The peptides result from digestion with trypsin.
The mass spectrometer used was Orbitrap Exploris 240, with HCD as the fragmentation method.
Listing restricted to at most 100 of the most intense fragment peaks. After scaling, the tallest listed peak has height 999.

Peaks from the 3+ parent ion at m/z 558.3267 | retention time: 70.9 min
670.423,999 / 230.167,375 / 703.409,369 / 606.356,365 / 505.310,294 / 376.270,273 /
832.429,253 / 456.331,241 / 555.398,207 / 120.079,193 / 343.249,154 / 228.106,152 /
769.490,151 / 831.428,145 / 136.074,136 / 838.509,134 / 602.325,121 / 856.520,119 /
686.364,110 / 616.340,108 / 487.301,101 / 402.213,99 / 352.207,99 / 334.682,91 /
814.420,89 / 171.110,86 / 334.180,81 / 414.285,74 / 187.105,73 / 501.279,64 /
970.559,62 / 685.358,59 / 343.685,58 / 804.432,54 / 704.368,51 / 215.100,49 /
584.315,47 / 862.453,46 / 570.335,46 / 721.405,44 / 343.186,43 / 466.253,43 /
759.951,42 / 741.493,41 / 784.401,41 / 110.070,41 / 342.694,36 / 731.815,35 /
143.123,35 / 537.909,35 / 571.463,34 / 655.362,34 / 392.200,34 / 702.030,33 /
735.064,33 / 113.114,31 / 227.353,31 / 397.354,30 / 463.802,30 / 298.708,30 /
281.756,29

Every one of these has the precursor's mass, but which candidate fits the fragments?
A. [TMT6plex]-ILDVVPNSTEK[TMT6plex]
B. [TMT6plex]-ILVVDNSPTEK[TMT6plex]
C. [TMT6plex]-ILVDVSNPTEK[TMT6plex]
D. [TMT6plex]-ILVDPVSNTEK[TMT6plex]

Final answer: C, [TMT6plex]-ILVDVSNPTEK[TMT6plex]. Totals of matched b and y ions: 7 for A, 10 for B, 12 for C and 7 for D.

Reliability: confident, 99%
Annotation: int(VS) 187.105 | int(VD) 215.100 | cleaved tag 230.167 | b1 343.249 | y4++ 352.207 | y1 376.270 | b2 456.331 | y2-H2O 487.301 | y2 505.310 | b3 555.398 | y3 606.356 | b4 670.423 | y4 703.409 | a5 741.493 | b5 769.490 | b6-H2O 838.509 | b6 856.520 | b7 970.559